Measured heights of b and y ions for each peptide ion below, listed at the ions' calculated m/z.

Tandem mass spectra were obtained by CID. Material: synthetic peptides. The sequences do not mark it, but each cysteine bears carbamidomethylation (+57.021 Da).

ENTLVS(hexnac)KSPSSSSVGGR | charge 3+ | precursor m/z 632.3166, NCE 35
244.093 1 b(2)
289.162 3 y(3)
345.140 2 b(3)
368.683 3 y(8) 2+
388.230 3 y(4)
417.209 4 y(9) 2+
458.225 3 b(4)
460.725 2 y(10) 2+
475.262 2 y(5)
531.769 1 b(8) 2+
557.293 4 b(5)
562.294 4 y(6)
623.812 3 b(10) 2+
649.326 5 y(7)
669.828 22 y(12) 2+
719.363 23 y(13) 2+
736.358 1 y(8)
775.905 12 y(14) 2+
826.429 10 y(15) 2+
833.411 3 y(9)
847.404 100 b(6)
1062.531 2 b(8)

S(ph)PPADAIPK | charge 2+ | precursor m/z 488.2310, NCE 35
147.113 5 y(1)
214.647 1 y(4) 2+
244.166 100 y(2)
265.058 7 b(2)
272.160 3 y(5) 2+
356.205 51 y(7) 2+
357.250 23 y(3)
362.111 4 b(3)
404.732 15 y(8) 2+
428.287 9 y(4)
433.148 6 b(4)
543.314 8 y(5)
548.175 6 b(5)
614.351 13 y(6)
619.212 7 b(6)
711.404 37 y(7)
732.296 28 b(7)
829.349 6 b(8)

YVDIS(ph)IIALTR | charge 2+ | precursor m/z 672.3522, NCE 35
263.139 30 b(2)
276.167 48 y(2)
287.190 4 y(5) 2+
343.732 8 y(6) 2+
378.166 41 b(3)
389.251 34 y(3)
427.231 9 y(7) 2+
460.288 100 y(4)
483.773 12 y(8) 2+
491.250 28 b(4)
541.286 32 y(9) 2+
573.372 83 y(5)
590.820 11 y(10) 2+
658.248 20 b(5)
686.456 20 y(6)
771.332 22 b(6)
853.454 84 y(7)
884.417 18 b(7)
955.454 7 b(8)
966.538 22 y(8)
1068.538 19 b(9)
1081.565 83 y(9)
1169.585 8 b(10)
1180.634 3 y(10)

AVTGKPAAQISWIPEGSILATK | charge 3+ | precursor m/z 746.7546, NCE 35
319.198 1 y(3)
432.282 2 y(4)
457.277 9 b(5)
458.261 17 y(9) 2+
469.277 2 b(10) 2+
512.793 2 b(11) 2+
514.803 4 y(10) 2+
605.833 20 b(12) 2+
607.843 2 y(11) 2+
632.398 1 y(6)
651.359 3 y(12) 2+
662.375 67 b(13) 2+
689.419 4 y(7)
696.404 2 b(8)
707.901 3 y(13) 2+
710.901 2 b(14) 2+
775.422 1 b(15) 2+
818.462 2 y(8)
824.462 3 b(9)
847.449 1 b(17) 2+
903.991 1 b(18) 2+
915.515 100 y(9)
937.547 3 b(10)
960.533 6 b(19) 2+
996.052 5 b(20) 2+
1024.579 3 b(11)
1028.599 12 y(10)
1034.575 4 y(20) 2+
1046.575 4 b(21) 2+
1210.658 4 b(12)
1214.678 3 y(11)
1301.710 2 y(12)
1323.742 7 b(13)

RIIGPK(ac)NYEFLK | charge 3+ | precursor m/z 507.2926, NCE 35
147.113 4 y(1)
260.197 5 y(2)
269.179 1 b(5) 2+
270.192 4 b(2)
350.189 5 y(5) 2+
354.232 95 b(6) 2+
383.277 28 b(3)
407.265 26 y(3)
411.253 29 b(7) 2+
440.298 34 b(4)
492.263 1 y(7) 2+
492.785 34 b(8) 2+
536.308 24 y(4)
537.351 4 b(5)
540.790 40 y(8) 2+
557.306 8 b(9) 2+
569.301 30 y(9) 2+
625.843 4 y(10) 2+
630.840 22 b(10) 2+
687.382 56 b(11) 2+
699.371 35 y(5)
707.456 11 b(6)
813.414 100 y(6)
821.499 5 b(7)
983.520 3 y(7)

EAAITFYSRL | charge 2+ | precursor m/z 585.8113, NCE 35
201.087 2 b(2)
272.124 9 b(3)
288.203 5 y(2)
375.235 16 y(3)
385.208 15 b(4)
450.253 15 y(7) 2+
486.256 12 b(5)
520.264 48 b(9) 2+
521.290 28 y(9) 2+
538.298 42 y(4)
633.324 6 b(6)
685.367 40 y(5)
786.414 100 y(6)
796.388 4 b(7)
883.420 3 b(8)
899.499 12 y(7)
970.536 8 y(8)
1039.521 4 b(9)

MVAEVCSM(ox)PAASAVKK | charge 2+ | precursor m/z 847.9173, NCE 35
275.208 5 y(2)
374.276 5 y(3)
431.196 21 b(4)
530.264 11 b(5)
532.345 26 y(5)
583.289 5 y(11) 2+
603.382 16 y(6)
632.823 26 y(12) 2+
674.420 11 y(7)
690.295 11 b(6)
697.344 21 y(13) 2+
732.863 37 y(14) 2+
771.472 100 y(8)
777.327 11 b(7)
782.397 11 y(15) 2+
918.508 16 y(9)
924.362 21 b(8)
1005.540 37 y(10)
1163.489 11 b(11)
1165.570 89 y(11)
1264.639 32 y(12)
1393.681 5 y(13)
1420.627 11 b(14)
1464.719 5 y(14)